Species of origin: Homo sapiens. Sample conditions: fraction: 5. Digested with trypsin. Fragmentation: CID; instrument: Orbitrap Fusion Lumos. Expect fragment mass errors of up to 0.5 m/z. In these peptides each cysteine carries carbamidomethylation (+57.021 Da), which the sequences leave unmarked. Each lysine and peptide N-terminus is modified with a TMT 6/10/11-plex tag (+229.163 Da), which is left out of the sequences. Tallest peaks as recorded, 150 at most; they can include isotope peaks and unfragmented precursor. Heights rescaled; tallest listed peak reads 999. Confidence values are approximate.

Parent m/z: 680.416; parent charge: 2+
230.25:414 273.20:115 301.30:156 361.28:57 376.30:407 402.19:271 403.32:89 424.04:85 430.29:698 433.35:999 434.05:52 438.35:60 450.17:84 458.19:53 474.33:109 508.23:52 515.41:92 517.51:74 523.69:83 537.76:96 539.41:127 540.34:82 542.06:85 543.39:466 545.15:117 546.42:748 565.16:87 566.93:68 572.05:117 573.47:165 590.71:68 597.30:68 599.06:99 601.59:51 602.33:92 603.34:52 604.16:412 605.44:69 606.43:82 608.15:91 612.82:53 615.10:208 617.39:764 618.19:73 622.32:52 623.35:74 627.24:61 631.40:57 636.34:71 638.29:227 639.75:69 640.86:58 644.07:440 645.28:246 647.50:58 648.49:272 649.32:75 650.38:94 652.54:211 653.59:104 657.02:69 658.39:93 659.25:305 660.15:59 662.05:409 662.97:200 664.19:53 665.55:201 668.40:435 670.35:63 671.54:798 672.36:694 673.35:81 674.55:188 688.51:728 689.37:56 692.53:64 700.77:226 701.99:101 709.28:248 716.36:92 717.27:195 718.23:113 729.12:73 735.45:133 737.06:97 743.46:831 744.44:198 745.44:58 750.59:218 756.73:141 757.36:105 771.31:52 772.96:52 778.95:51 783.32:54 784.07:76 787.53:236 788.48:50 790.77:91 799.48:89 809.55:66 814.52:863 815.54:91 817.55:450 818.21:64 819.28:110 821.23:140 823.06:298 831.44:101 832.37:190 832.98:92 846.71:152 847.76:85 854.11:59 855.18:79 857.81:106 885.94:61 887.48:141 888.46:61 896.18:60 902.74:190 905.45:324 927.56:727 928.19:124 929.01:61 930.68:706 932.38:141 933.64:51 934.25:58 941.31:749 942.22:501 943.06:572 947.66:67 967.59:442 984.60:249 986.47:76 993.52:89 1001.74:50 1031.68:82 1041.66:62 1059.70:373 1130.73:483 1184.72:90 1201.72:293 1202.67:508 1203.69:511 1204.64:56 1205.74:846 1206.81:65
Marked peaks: 376.30 y1 +K | 433.35 y2 +G | 546.42 y3 +L | 617.39 y4 +A | 688.51 y5 +A | 817.55 y6 +E | 930.68 y7 +L | 1059.70 y8 +E | 301.30 b1 +A | 430.29 b2 +E | 543.39 b3 +L | 743.46 b5 +EA | 814.52 b6 +A | 927.56 b7 +L | 984.60 b8 +G | 1041.66 y8-18 | 273.20 a1 | 515.41 a3 | 671.54 precursor-18(2+) | 689.37 y5+i | 744.44 b5+i | 815.54 b6+i
Candidates, best first:
* AELEAALGK: very high, 99%
PTMs: only the fixed ones; Molecular formula: C55[13C]8H108N12[15N]2O18; Calculated monoisotopic mass: 1358.8175 Da; Matched intensity: 35%; Bonds covered: 8 of 8; Order taken from the database: none